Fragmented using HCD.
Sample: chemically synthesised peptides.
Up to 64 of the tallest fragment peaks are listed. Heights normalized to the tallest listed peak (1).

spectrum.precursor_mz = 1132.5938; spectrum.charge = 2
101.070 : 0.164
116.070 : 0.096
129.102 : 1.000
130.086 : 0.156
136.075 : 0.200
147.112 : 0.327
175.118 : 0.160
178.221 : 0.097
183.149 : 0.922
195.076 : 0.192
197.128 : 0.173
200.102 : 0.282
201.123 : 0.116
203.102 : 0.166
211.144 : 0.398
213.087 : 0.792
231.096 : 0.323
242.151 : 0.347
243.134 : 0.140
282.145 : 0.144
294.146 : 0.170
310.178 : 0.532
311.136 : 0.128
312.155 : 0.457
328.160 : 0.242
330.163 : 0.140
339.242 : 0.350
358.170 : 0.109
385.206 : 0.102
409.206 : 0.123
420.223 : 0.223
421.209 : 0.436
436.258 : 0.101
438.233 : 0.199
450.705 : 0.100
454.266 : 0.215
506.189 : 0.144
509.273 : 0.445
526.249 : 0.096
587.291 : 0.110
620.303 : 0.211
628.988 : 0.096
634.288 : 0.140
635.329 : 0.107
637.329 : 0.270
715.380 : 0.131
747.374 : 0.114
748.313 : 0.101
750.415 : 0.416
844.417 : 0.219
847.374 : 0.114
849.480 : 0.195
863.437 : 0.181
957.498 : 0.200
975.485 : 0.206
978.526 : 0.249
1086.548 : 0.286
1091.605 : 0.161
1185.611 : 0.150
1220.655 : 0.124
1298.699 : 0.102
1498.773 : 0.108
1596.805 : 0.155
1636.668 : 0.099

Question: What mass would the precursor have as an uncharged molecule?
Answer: Result 2263.173 Da; calc: (m/z − 1.00728) × 2.

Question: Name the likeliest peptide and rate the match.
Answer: ETVPIKDNFELEVLQAQYK - 99%

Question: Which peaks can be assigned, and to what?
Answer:
* 101.070 = Imm-Q
* 129.102 = y1-H2O
* 130.086 = y1-NH3
* 136.075 = Imm-Y
* 147.112 = y1
* 183.149 = int(PI-CO)
* 197.128 = int(VP)
* 200.102 = int(QA)
* 201.123 = int(TV)
* 203.102 = a2
* 211.144 = int(PI)
* 213.087 = b2-H2O
* 231.096 = b2
* 242.151 = int(LQ)
* 243.134 = int(EL)
* 310.178 = y2
* 312.155 = b3-H2O
* 328.160 = int(QAQ)
* 330.163 = b3
* 358.170 = int(KDN)
* 409.206 = b4-H2O
* 420.223 = y3-H2O
* 421.209 = y3-NH3
* 438.233 = y3
* 454.266 = int(PIKD)
* 506.189 = int(DNFE)
* 509.273 = y4
* 587.291 = b10^2
* 620.303 = y5-NH3
* 635.329 = b11-NH3^2
* 637.329 = y5
* 715.380 = int(PIKDNF)
* 750.415 = y6
* 849.480 = y7
* 978.526 = y8
* 1091.605 = y9
* 1220.655 = y10
* 1596.805 = y13